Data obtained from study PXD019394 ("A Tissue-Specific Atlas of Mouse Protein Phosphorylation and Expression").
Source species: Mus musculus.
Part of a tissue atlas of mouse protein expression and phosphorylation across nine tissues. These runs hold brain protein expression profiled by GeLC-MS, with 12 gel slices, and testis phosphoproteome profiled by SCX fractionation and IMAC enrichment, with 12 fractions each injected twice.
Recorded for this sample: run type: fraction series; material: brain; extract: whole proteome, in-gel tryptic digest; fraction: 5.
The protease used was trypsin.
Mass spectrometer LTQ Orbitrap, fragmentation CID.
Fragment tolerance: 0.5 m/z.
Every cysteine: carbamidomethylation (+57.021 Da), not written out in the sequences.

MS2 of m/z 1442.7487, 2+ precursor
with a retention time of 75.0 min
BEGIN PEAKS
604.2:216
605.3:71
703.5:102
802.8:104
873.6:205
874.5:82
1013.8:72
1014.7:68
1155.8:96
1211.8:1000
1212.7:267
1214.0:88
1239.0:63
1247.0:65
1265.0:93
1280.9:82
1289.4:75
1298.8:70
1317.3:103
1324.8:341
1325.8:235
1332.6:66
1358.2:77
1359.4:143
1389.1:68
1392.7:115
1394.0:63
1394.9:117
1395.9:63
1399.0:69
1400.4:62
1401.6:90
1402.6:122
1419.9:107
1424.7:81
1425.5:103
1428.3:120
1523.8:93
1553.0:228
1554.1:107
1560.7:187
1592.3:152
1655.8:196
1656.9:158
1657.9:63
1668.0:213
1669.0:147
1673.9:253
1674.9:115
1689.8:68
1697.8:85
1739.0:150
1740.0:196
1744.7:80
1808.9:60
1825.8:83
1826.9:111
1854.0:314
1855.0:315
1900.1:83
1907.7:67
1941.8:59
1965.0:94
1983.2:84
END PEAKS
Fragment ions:
y7: 604.2
y7 isotope: 605.3
y8: 703.5
y10: 873.6
y10 isotope: 874.5
y24^2: 1155.8
y13: 1211.8
y13 isotope: 1212.7
y26^2: 1265.0
y14: 1324.8
y14 isotope: 1325.8
b13: 1332.6
y16: 1553.0
y16 isotope: 1554.1
b15: 1560.7
b16-H2O: 1655.8
b16-H2O isotope: 1656.9
y17: 1668.0
y17 isotope: 1669.0
b16: 1673.9
b16 isotope: 1674.9
y18: 1739.0
y18 isotope: 1740.0
y19: 1854.0
y19 isotope: 1855.0
y20-NH3: 1965.0
Interpretation: LQDAFSAIGQN[+0.9840]ADLDLPQIAVVGGQSAGK, favoured
Precursor neutral mass: 2883.483 Da